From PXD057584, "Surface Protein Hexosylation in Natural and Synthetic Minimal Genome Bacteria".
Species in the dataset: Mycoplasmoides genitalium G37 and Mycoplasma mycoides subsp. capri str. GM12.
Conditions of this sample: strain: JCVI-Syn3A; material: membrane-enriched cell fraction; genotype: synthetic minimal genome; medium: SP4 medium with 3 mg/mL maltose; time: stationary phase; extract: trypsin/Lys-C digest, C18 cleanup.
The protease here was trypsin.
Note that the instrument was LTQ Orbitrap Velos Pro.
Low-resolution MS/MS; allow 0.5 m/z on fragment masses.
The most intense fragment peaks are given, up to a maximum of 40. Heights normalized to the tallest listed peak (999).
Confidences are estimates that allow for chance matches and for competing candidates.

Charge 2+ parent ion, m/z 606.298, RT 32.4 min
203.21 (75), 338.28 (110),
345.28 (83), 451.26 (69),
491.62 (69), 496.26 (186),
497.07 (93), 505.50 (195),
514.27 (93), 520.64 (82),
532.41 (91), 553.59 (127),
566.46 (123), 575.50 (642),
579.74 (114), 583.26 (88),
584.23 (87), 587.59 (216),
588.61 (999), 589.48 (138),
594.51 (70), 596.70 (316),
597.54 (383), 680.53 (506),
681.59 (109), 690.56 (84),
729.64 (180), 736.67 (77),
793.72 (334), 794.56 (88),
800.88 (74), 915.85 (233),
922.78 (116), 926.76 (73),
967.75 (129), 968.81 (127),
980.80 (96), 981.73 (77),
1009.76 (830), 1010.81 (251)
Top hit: TTSEINDLYR 99%
PTMs: none | Formula: C51H82N14O20 | Monoisotopic mass: 1210.5830 Da | Bonds covered: 7 of 9 | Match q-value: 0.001 | Protein match: DNA-directed RNA polymerase subunit beta' (rpoC, Q6MRX5) | Protein positions: 304-313 | Precursor neutral mass: 1210.581 Da | Specificity: one end was not made by the enzyme | Order not shown by the fragments: Y9-R10
Ions assigned: 203.21 (b(2)) | 338.28 (y(2)) | 451.26 (y(3)) | 505.50 (y(8)(2+)) | 532.41 (b(5)) | 566.46 (y(4)) | 597.54 (precursor-H2O(2+)) | 680.53 (y(5)) | 681.59 (y(5) 13C) | 793.72 (y(6)) | 794.56 (y(6) 13C) | 922.78 (y(7)) | 1009.76 (y(8)) | 1010.81 (y(8) 13C)